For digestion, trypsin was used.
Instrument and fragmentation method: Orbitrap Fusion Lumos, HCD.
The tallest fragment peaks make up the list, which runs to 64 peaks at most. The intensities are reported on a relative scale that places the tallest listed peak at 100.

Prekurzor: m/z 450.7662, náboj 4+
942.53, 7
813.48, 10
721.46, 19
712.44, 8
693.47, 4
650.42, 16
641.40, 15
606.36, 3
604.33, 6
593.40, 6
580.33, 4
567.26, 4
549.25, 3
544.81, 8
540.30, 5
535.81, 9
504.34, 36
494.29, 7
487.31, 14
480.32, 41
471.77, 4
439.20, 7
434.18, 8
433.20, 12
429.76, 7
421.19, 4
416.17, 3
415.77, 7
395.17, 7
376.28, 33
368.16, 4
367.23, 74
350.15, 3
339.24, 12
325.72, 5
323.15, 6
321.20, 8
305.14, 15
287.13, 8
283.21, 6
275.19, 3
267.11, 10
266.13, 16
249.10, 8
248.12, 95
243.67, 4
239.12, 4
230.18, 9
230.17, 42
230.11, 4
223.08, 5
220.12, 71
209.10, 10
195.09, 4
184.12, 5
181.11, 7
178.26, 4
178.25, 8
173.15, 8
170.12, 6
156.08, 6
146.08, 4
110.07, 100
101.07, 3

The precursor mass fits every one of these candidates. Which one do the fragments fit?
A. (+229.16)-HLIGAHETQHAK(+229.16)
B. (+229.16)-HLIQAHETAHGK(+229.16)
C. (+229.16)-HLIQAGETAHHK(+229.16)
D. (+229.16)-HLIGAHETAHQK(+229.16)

D, (+229.16)-HLIGAHETAHQK(+229.16). Matched b and y ion counts: 17 for A, 11 for B, 8 for C and 21 for D.

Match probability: 99%
Fragment assignments:
110.07	imm(H)
367.23	b1
230.17	cleaved tag
480.32	b2
504.34	y2
376.28	y1
721.46	b5
266.13	int(HQ)
650.42	b4
641.40	y3
487.31	y2-NH3
339.24	a1
813.48	y5
267.11	int(HE)
209.10	int(AH)
535.81	b8-H2O++
712.44	y4
249.10	int(HE-H2O)
544.81	b8++
321.20	y3++
395.17	int(GAHE)
942.53	y6
439.20	int(AHET)
429.76	b6++
494.29	b7++
181.11	int(AH-CO)
604.33	y9++
593.40	b3
540.30	y7++
325.72	b4++
184.12	b1++
471.77	y6++
693.47	a5
239.12	int(HE-CO)
368.16	int(HET)
580.33	b9++
101.07	imm(Q)
350.15	int(HET-H2O)